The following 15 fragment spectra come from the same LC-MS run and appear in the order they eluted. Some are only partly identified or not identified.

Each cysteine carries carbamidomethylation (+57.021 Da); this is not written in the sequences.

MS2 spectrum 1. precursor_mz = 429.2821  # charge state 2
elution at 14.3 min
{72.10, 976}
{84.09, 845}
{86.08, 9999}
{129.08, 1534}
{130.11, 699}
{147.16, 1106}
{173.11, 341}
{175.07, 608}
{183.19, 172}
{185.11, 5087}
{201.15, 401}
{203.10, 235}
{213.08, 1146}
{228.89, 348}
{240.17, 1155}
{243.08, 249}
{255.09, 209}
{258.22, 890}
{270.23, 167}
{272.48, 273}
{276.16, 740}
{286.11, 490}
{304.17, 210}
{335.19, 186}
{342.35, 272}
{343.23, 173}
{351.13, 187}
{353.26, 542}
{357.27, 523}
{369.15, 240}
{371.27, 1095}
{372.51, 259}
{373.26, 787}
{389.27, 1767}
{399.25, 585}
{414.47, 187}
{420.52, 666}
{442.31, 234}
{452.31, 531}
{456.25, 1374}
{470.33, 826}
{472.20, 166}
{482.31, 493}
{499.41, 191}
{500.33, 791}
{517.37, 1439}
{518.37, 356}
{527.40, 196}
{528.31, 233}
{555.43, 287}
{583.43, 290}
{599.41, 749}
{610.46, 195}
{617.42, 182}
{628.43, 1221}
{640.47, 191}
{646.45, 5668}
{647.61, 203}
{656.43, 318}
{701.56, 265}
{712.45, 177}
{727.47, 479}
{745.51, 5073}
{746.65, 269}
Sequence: no peptide assigned

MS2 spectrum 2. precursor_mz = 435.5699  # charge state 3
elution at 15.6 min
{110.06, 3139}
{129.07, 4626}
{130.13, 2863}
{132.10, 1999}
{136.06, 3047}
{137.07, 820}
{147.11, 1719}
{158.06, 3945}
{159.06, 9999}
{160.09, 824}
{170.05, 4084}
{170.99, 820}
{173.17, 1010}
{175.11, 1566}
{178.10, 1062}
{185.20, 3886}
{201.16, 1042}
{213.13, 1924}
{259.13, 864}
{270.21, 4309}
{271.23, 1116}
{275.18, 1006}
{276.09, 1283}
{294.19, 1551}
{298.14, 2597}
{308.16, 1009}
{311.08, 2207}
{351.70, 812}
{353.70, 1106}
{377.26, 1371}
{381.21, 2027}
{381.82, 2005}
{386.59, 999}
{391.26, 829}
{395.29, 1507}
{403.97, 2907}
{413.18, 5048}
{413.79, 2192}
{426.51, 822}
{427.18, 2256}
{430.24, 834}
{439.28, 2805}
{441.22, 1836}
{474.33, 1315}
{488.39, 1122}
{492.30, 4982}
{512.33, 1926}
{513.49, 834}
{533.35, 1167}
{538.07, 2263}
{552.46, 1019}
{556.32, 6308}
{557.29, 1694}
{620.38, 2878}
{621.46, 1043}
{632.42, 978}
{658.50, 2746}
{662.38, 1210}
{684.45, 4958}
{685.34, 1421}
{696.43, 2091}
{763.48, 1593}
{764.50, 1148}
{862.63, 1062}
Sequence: LVETVTEEKEK, fairly confident
Intensity explained: 14% | Order not fixed by the main ion series: L1-V2, E3-T4, E8-K9
Ions assigned: y1-H2O 129.07, y1 147.11, a2 185.20, b2 213.13, y2-NH3 259.13, y2 276.09, y4 533.35, y5 662.38, y6 763.48, y7 862.63

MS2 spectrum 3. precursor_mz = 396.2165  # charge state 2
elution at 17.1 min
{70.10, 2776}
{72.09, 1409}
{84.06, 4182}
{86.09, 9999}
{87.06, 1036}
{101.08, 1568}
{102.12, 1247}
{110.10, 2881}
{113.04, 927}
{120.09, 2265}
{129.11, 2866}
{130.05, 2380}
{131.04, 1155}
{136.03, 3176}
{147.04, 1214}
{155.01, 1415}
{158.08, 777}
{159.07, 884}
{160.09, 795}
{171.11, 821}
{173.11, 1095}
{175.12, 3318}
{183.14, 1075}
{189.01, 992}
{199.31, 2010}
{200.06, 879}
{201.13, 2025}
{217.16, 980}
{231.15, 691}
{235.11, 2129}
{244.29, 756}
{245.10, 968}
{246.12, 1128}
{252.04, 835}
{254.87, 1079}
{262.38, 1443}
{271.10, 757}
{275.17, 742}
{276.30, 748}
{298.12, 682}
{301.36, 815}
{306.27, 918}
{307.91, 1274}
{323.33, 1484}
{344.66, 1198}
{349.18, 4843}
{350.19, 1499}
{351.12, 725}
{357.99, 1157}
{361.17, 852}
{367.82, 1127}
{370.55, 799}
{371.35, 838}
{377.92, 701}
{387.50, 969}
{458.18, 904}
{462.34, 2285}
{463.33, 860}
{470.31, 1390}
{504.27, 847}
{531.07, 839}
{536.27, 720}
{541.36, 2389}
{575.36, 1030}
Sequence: ESLISSR, tentative; ESLLSSR, doubtful
Ions assigned (best match): L/I immonium 86.09, y1-NH3 158.08, y1 175.12, a2 189.01, b2 217.16, y2-H2O 244.29, y2 262.38, y3 349.18, y3 M+1 350.19, prec-H2O^2 387.50, y4 462.34, y4 M+1 463.33, y5 575.36

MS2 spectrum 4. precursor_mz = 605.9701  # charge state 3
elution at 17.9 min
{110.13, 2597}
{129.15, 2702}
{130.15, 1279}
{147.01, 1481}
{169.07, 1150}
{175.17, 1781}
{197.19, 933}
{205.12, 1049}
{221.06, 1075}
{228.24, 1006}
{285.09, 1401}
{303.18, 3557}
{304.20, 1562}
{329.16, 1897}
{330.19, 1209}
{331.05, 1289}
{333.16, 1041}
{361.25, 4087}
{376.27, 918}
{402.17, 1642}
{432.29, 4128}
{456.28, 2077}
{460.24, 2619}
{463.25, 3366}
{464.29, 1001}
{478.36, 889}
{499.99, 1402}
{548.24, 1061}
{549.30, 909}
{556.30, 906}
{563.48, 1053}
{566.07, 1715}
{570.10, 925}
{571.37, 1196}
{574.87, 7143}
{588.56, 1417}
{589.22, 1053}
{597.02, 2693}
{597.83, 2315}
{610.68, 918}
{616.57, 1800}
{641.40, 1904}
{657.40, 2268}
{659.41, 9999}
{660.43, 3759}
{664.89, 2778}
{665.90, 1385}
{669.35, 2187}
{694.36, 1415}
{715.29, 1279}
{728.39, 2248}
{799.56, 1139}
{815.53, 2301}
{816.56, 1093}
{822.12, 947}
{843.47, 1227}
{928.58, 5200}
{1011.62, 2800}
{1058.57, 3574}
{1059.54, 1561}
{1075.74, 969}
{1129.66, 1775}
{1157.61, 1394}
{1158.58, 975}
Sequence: ERTAQAADSAGVPVSGSGR, confident
Intensity explained: 32% | Order not fixed by the main ion series: E1-T3, A4-A6, S9-A10, P13-V14, G16-G18
Ions assigned: y1 175.17, y4 376.27, y5 463.25, y5 M+1 464.29, y7-H2O 641.40, b6 657.40, y7 659.41, y7 M+1 660.43, y16^2 715.29, b7 728.39, y9 815.53, y9 M+1 816.56, b8 843.47, b11 1058.57, b11 M+1 1059.54, b12 1157.61, b12 M+1 1158.58

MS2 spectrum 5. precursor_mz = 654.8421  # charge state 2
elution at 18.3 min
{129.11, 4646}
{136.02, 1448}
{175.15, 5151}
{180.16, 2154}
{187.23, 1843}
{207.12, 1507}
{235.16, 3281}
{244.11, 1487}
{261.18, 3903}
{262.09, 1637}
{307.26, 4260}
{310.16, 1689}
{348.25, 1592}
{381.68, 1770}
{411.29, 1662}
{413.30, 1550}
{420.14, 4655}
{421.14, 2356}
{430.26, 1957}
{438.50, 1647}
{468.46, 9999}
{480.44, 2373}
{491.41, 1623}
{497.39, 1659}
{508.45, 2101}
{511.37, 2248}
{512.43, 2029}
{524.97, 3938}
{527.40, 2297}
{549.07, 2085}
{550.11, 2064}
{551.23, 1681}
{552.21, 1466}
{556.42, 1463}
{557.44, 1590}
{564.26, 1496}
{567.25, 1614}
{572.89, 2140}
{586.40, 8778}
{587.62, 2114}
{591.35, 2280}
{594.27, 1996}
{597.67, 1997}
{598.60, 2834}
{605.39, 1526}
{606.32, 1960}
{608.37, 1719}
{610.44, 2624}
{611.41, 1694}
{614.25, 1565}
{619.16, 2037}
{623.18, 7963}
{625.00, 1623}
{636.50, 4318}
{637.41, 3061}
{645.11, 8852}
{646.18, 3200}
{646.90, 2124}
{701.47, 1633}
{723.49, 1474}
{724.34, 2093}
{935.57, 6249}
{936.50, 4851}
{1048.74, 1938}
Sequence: IM[Oxidation]LPHDPEGKR, fairly confident
Intensity explained: 30% | Order not fixed by the main ion series: P7-K10
Ions assigned: y1 175.15, b2 261.18, y7^2 420.14, y8^2 468.46, y9^2 524.97, y5 586.40, y10^2 598.60, b5 608.37, y6 701.47, b6 723.49, y8 935.57, y9 1048.74

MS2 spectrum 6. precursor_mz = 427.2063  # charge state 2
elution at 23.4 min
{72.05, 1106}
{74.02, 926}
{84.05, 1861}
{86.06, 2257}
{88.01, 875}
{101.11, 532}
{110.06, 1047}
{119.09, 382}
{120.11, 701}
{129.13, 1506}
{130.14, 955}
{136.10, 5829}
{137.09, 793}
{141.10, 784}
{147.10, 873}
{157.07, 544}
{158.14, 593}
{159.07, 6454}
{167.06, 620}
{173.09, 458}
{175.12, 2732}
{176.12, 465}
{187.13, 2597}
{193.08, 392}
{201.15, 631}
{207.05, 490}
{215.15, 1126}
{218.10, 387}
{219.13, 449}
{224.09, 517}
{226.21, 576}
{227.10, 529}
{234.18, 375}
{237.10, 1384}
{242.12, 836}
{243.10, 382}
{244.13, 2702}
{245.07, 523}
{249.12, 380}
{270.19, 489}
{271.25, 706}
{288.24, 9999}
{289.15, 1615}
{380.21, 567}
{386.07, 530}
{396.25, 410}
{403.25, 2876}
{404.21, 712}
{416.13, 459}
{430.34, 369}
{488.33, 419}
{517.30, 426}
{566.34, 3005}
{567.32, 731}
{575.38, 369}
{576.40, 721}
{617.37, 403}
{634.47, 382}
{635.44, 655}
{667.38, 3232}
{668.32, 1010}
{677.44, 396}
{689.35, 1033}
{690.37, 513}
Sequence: DATYDLR, leaning
Ions assigned: L/I immonium 86.06, a1 88.01, Y immonium 136.10, y1-NH3 158.14, a2 159.07, y1 175.12, b2 187.13, y2-NH3 271.25, y2 288.24, y3 403.25, y3 M+1 404.21, y4 566.34, y4 M+1 567.32, y5 667.38, y5 M+1 668.32

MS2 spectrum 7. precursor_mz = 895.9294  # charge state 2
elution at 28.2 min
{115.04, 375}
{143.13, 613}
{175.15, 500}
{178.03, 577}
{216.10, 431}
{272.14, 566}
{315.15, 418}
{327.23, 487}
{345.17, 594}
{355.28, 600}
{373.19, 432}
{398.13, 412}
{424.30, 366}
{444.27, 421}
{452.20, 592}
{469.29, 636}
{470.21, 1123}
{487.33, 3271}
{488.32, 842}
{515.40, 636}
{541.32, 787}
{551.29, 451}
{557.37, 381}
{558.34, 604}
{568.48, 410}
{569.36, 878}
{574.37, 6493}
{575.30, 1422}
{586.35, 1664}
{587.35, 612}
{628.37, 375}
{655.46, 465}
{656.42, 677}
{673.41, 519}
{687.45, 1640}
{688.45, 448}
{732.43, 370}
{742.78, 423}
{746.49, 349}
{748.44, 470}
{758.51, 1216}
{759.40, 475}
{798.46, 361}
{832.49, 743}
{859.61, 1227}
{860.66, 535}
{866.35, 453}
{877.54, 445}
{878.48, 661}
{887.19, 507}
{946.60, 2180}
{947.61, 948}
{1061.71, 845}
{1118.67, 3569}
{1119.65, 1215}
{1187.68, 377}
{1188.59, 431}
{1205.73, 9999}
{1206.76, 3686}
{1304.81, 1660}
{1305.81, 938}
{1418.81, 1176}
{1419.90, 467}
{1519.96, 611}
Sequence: unassigned

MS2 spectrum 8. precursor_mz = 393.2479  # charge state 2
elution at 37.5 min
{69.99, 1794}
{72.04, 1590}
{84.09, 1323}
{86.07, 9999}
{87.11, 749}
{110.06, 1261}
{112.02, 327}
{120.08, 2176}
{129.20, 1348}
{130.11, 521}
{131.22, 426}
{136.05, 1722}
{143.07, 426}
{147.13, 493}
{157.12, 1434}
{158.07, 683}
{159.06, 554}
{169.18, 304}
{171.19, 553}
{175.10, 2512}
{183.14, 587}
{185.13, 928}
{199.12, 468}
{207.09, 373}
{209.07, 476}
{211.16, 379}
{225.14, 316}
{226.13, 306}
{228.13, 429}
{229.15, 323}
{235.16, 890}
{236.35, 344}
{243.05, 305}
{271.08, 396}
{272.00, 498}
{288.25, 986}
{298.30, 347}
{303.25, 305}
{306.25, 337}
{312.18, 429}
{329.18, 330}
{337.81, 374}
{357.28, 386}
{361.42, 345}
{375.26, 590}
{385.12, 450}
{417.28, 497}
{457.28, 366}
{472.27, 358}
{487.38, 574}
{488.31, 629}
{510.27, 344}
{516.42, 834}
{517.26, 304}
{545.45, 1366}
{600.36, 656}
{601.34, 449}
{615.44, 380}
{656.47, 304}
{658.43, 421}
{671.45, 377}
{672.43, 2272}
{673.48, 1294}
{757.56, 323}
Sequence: unassigned

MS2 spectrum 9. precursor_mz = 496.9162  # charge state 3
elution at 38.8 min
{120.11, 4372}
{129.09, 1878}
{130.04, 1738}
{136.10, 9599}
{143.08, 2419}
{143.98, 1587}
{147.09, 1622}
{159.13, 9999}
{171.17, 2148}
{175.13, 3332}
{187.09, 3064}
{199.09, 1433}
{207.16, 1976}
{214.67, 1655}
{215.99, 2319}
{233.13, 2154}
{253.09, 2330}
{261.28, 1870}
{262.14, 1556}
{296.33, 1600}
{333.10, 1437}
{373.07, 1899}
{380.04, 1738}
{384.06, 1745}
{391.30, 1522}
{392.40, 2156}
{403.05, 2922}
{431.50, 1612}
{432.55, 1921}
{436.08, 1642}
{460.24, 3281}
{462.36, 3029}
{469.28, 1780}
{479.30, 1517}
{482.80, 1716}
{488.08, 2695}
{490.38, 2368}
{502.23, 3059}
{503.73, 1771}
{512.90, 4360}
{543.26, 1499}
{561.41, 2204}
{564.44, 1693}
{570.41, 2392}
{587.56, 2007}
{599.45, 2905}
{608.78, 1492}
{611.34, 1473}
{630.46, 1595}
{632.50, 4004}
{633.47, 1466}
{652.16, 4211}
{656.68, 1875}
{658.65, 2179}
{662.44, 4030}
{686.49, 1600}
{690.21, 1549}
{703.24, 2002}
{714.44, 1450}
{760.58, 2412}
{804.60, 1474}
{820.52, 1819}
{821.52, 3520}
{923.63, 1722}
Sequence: SVYDTYQSLKER, confident
Intensity explained: 32% | Order not fixed by the main ion series: S1-V2, S8-E11
Ions assigned: Y immonium 136.10, a2 159.13, y1 175.13, b2 187.09, y7^2 462.36, y8^2 512.90, y9^2 570.41, y5 632.50, y5 M+1 633.47, y10^2 652.16, y6 760.58, y7 923.63

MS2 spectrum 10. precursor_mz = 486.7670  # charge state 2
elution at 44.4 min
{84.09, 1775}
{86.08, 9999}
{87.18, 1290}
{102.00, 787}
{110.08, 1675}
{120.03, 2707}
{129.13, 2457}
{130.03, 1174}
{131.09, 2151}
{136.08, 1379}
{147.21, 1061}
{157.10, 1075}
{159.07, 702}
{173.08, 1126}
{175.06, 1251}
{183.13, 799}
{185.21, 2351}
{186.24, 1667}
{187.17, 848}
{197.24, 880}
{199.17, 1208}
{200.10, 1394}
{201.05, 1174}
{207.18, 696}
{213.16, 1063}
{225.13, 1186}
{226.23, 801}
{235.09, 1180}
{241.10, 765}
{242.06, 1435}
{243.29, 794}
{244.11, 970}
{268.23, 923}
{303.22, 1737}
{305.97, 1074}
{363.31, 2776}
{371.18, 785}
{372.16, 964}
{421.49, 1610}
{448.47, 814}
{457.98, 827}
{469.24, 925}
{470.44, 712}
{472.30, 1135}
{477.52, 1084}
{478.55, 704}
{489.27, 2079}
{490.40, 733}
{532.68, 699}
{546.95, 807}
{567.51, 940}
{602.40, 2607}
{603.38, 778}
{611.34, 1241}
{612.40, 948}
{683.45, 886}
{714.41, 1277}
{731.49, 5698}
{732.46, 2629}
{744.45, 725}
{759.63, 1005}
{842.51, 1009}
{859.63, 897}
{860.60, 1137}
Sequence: LQELWAGR, fairly confident
Intensity explained: 28% | Order not fixed by the main ion series: A6-G7
Ions assigned: y1-H2O 157.10, W immonium 159.07, y1 175.06, b2-NH3 225.13, b2 242.06, y3 303.22, b3 371.18, y4-NH3 472.30, y4 489.27, y4 M+1 490.40, y5 602.40, y5 M+1 603.38, y6-NH3 714.41, y6 731.49, y6 M+1 732.46, y7 859.63

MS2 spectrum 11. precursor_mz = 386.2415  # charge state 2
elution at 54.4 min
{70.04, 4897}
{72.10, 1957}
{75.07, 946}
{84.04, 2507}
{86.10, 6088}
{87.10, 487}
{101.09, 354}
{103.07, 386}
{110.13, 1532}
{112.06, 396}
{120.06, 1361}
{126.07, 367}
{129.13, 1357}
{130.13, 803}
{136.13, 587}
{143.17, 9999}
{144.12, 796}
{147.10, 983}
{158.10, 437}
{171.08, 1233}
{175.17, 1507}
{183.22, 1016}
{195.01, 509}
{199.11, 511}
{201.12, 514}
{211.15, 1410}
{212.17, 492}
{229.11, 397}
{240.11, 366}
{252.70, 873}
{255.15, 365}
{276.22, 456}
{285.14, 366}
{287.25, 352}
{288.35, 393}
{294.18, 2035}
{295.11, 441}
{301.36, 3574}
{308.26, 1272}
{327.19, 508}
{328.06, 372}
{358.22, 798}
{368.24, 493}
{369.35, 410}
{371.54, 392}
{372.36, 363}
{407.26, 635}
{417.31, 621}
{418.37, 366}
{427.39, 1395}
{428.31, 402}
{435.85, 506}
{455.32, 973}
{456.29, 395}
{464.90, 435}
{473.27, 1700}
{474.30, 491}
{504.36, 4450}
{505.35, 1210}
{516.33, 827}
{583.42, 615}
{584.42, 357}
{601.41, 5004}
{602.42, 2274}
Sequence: unknown

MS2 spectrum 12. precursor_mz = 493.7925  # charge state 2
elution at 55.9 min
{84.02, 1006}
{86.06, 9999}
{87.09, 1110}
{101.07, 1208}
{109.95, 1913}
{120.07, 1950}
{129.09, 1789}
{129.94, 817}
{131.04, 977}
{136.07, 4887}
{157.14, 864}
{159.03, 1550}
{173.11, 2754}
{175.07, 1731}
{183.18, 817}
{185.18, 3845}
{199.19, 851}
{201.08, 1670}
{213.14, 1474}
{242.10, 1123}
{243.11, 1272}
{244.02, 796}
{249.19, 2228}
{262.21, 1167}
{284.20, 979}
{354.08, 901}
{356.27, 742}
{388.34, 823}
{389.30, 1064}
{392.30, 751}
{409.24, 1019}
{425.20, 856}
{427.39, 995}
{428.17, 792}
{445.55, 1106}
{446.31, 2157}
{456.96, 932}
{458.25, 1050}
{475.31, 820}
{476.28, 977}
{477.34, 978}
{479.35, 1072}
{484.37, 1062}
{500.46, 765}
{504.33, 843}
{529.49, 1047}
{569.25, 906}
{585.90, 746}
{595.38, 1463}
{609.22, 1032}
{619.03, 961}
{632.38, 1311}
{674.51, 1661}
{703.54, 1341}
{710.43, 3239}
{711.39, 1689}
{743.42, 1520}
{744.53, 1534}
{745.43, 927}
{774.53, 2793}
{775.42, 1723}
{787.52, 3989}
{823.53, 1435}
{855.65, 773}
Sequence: VLAAWGTLR, fairly confident
Intensity explained: 31% | Order not fixed by the main ion series: V1-L2, T7-L8
Ions assigned: L/I immonium 86.06, y1-H2O 157.14, W immonium 159.03, y1 175.07, a2 185.18, b2 213.14, b3 284.20, y3 389.30, y4 446.31, y5 632.38, y6 703.54, y7 774.53, y7 M+1 775.42

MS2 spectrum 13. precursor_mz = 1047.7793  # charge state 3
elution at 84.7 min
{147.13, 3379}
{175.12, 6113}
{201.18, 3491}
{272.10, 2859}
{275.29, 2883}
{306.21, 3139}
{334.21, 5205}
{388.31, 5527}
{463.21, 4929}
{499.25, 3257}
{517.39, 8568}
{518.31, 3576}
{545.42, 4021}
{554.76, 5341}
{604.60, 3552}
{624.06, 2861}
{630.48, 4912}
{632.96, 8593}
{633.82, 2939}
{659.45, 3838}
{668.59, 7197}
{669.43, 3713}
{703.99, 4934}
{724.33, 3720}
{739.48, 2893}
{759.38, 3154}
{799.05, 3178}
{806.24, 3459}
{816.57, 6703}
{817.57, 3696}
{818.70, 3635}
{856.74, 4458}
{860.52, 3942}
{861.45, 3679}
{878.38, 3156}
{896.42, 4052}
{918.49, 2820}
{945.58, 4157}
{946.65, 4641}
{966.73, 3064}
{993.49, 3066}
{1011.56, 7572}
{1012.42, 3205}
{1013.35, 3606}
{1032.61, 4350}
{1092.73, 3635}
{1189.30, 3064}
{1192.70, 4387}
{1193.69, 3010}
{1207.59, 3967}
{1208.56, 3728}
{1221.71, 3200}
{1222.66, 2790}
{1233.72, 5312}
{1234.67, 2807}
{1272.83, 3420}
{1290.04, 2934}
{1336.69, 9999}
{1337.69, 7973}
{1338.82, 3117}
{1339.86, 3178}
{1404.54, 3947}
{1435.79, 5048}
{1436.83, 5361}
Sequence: no confident match

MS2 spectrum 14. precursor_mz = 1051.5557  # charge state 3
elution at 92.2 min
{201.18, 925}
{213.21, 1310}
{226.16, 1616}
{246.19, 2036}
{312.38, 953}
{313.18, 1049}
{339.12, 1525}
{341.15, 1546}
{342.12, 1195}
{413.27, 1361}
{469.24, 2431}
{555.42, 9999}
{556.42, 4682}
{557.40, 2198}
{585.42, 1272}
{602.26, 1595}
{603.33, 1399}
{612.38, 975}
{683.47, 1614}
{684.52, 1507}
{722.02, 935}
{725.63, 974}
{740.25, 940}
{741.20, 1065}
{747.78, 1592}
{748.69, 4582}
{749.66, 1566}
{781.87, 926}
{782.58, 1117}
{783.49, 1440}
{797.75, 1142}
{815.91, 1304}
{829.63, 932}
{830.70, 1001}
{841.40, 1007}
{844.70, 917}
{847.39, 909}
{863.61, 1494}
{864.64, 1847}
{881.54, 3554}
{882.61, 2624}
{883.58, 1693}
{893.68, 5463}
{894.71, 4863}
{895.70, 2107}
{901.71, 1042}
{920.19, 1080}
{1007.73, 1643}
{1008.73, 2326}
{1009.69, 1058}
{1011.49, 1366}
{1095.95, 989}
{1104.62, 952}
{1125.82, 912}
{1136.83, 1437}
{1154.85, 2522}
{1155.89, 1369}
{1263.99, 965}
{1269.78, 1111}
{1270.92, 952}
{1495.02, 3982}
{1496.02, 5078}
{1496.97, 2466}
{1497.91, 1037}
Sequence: no confident match

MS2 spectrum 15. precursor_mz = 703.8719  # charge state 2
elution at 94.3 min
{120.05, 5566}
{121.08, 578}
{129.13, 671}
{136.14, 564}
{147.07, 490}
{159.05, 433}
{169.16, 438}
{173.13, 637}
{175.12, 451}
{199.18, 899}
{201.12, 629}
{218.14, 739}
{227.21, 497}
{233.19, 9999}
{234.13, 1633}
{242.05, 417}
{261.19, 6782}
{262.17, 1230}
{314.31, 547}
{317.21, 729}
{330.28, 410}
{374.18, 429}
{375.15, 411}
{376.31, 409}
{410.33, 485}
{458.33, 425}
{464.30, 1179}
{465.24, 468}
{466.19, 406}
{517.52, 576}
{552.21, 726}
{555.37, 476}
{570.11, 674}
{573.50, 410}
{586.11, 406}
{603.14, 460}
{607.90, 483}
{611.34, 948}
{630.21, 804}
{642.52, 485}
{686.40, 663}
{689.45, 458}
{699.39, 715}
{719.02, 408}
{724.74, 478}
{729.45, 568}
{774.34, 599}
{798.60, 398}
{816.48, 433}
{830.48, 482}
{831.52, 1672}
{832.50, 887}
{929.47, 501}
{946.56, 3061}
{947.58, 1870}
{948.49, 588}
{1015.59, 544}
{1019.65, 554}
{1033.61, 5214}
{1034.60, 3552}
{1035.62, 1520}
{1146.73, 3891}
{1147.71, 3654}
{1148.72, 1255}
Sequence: none found

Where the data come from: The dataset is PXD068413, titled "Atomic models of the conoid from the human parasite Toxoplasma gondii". Organism(s): Toxoplasma gondii. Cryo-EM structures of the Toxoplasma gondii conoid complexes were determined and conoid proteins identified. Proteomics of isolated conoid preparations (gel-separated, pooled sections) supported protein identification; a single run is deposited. Cleaved with trypsin. The data come from Orbitrap Eclipse. Low-resolution MS/MS; allow 0.5 m/z on fragment masses.